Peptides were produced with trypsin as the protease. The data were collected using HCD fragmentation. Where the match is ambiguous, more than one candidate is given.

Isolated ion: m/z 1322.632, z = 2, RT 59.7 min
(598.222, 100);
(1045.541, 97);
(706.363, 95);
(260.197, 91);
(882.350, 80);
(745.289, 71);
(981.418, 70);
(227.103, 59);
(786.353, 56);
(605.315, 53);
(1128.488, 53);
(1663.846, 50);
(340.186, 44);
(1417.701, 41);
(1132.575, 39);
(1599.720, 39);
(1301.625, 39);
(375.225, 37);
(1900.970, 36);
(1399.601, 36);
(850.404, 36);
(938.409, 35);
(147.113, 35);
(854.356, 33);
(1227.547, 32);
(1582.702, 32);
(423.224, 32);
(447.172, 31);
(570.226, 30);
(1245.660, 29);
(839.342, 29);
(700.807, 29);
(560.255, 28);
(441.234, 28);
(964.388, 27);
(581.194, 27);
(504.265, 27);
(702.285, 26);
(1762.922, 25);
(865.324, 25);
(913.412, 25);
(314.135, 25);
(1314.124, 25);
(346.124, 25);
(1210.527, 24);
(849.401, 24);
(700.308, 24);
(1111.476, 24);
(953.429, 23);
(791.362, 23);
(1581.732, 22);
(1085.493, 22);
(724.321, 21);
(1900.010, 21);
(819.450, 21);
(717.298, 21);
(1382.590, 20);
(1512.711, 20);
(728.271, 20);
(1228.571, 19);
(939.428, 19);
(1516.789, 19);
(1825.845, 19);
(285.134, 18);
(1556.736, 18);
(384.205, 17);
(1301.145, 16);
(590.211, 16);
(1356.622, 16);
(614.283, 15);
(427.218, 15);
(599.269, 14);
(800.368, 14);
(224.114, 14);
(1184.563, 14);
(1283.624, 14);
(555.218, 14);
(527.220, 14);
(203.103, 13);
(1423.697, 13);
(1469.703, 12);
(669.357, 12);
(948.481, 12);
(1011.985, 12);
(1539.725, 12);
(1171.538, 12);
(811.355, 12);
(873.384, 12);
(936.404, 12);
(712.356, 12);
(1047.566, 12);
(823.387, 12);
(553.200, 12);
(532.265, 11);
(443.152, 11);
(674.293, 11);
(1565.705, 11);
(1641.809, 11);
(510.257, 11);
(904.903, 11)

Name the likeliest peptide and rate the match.
1. [+43.0058]-DTSNHFHVFVGDLSPEITTEDIK: 99%

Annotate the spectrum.
147.113,y1
260.197,y2
375.225,y3
504.265,y4
605.315,y5
706.363,y6
819.450,y7
948.481,y8
1045.541,y9
1132.575,y10
1245.660,y11
1417.701,y13
1516.789,y14
1663.846,y15
1762.922,y16
598.222,b5
745.289,b6
882.350,b7
981.418,b8
1128.488,b9
1227.547,b10
1399.601,b12
700.308,b12^2
1599.720,b14
800.368,b14^2
913.412,b16^2
1184.563,y21-NH3^2
443.152,b4-H2O
581.194,b5-NH3
728.271,b6-NH3
865.324,b7-NH3
964.388,b8-NH3
1210.527,b10-NH3
1382.590,b12-NH3
1582.702,b14-NH3
791.362,b14-H2O^2
904.903,b16-NH3^2
570.226,a5
717.298,a6
854.356,a7
953.429,a8
1314.124,prec-NH3^2
203.103,int(TT)
227.103,int(PE)
285.134,int(HF)
314.135,int(SPE)
340.186,int(PEI)
346.124,int(TED)
384.205,int(FHV)
427.218,int(LSPE)
441.234,int(PEIT)
447.172,int(TTED)
700.807,b12^2 isotope

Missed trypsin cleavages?
Count: 0.

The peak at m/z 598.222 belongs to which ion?
Ion b5 is the peak at m/z 598.222: the first 5 residues (DTSNH), charge 1+.

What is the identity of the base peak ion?
m/z 598.222 is identified as b5, representing the first 5 residues (DTSNH), charge 1+.

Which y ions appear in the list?
y1, y2, y3, y4, y5, y6, y7, y8, y9, y10, y11, y13, y14, y15 and y16.